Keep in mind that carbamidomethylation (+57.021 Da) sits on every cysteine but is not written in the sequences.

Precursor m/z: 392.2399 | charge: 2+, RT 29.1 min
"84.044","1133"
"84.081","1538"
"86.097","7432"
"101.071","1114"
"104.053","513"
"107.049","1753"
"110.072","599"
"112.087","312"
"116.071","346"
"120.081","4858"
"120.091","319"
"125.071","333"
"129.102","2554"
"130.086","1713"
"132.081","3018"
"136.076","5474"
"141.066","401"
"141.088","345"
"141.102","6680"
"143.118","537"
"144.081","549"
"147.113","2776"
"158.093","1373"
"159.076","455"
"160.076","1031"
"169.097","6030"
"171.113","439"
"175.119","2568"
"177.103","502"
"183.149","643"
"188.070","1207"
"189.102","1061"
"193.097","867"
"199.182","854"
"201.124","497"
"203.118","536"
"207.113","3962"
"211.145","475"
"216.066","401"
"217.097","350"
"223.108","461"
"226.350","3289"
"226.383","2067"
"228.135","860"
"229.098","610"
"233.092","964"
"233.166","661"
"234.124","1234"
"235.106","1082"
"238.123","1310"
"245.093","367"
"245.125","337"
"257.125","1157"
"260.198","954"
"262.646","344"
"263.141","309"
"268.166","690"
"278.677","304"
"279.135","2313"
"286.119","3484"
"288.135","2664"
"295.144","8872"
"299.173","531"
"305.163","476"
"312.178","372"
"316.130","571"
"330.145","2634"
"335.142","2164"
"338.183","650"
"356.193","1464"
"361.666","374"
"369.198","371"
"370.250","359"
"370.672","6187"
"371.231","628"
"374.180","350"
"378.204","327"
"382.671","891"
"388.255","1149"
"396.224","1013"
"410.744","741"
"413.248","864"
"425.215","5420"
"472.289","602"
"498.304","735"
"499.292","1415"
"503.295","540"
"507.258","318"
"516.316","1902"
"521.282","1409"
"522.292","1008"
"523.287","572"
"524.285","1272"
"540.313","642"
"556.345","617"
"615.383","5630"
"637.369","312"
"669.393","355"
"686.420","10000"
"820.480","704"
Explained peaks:
m/z 147.11: y1 +K
m/z 260.20: y2 +L
m/z 388.26: y3 +Q
m/z 516.32: y4 +Q
m/z 615.38: y5 +V
m/z 686.42: y6 +A
m/z 169.10: b2 +PA
m/z 268.17: b3 +V
m/z 396.22: b4 +Q
m/z 524.29: b5 +Q
m/z 637.37: b6 +L
m/z 129.10: y1-18
m/z 130.09: y1-17
m/z 371.23: y3-17
m/z 498.30: y4-18
m/z 499.29: y4-17
m/z 669.39: y6-17
m/z 507.26: b5-17
m/z 141.10: a2
m/z 299.17: int(AVQ)
m/z 356.19: int(VQQ)
m/z 84.04: imm. Q-17
m/z 84.08: imm. K-17
m/z 86.10: imm. L/I
m/z 101.07: imm. Q
Sequence: PAVQQLK [very strong]
Elemental formula: C35H62N10O10 | Calculated mass: 782.4650 Da | Precursor error: +0.3 ppm | Share of listed intensity explained: 38% | Protein: Keratin, type II cytoskeletal 80 (KRT80, Q6KB66) | Residues: 74-80 | Precursor neutral mass: 782.465 Da | Peptide ends: one end was not made by the enzyme

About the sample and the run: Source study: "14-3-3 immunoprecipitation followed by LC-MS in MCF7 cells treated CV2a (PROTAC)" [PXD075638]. Sample organism: Homo sapiens. Recorded for this sample: strain: MCF7; material: cells; extract: pan-14-3-3 immunoprecipitation. Enzymatic digestion was performed using trypsin. Mass spectrometer Orbitrap Exploris 480, fragmentation HCD.